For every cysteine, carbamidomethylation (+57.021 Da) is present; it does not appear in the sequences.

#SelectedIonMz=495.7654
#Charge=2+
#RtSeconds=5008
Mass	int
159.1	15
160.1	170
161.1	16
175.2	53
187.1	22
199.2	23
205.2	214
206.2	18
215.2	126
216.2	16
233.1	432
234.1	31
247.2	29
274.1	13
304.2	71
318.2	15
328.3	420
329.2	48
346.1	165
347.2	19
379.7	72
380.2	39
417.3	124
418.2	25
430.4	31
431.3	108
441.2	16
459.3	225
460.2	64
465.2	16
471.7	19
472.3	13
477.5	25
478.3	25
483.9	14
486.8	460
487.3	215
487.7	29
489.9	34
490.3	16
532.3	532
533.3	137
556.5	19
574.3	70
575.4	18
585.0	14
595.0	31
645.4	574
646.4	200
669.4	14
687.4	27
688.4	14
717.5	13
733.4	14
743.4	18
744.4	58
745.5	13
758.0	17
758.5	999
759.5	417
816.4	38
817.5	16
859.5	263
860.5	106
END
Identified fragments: {"y1 +R": 175.2, "y2 +E": 304.2, "y3 +I": 417.3, "y4 +D": 532.3, "y5 +L": 645.4, "y6 +L": 758.5, "y6^2+": 379.7, "y7 +T": 859.5, "y7^2+": 430.4, "b2 +MT": 233.1, "b3 +L": 346.1, "b4 +L": 459.3, "b5 +D": 574.3, "b6 +I": 687.4, "b7 +E": 816.4, "b2-H2O": 215.2, "b3-H2O": 328.3, "a2": 205.2, "a4": 431.3, "precursor-H2O^2+": 486.8, "y3 13C": 418.2, "b4 13C": 460.2, "y4 13C": 533.3, "b5 13C": 575.4, "y5 13C": 646.4, "b6 13C": 688.4, "y6 13C": 759.5, "b7 13C": 817.5, "y7 13C": 860.5}
Putative peptide: MTLLDIER (99%)
Chemical formula: C42H75N11O14S | Monoisotopic mass: 989.5216 Da | Share of listed intensity explained: 84% | Bonds covered: 7 of 7 | Protein match: dihydrolipoyllysine-residue succinyltransferase (AB1Y20_022056, A0AB34JFR1) | Residues: 424-431 | Species: Prymnesium parvum | Residues the ladder does not order: none

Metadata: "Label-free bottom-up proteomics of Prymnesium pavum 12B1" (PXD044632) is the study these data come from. Species: Prymnesium parvum. Conditions of this sample: strain: 12B1; material: lyophilized cell pellet; extract: tryptic peptides (urea/SDS lysate). The protease used was trypsin. Acquired on Orbitrap Fusion with CID. MS2 resolution: low (0.5 m/z tolerance).